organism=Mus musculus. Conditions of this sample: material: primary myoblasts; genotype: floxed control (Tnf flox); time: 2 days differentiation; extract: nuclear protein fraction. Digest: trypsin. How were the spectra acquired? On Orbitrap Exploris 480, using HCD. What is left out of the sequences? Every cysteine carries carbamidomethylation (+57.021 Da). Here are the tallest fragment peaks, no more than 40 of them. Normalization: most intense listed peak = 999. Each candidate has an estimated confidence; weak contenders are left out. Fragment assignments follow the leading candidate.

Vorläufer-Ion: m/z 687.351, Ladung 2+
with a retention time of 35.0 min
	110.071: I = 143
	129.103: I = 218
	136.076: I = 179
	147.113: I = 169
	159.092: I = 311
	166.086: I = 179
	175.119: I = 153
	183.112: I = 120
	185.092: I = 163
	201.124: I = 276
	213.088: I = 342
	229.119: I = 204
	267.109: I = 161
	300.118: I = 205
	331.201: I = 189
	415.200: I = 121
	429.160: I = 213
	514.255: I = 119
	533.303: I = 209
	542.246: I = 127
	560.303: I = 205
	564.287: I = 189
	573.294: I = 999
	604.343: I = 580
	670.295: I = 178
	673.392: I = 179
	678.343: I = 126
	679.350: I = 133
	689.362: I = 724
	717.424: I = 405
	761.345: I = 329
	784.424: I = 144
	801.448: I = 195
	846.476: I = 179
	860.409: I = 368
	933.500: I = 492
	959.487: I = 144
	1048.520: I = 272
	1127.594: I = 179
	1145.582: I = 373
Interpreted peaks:
- 175.12: y1
- 185.09: internal-DP-CO
- 201.12: a2
- 213.09: internal-DP
- 229.12: b2
- 300.12: internal-PDS
- 429.16: internal-PDSE
- 533.30: y5
- 542.25: internal-PDSEI
- 564.29: y11-H2O^2
- 573.29: y11^2
- 604.34: y6
- 678.34: precursor-H2O^2
- 717.42: y7
- 846.48: y8
- 933.50: y9
- 1048.52: y10
- 1145.58: y11
Sequence: LDPDSEIATTGVR - 99%
Modifications: none | Formula: C57H96N16O23 | Monoisotopic mass: 1372.6834 Da | Matched intensity: 54% | Bonds covered: 8 of 12 | Measured neutral mass: 1372.687 Da | Stretches of unproven order: L1-D2, T9-V12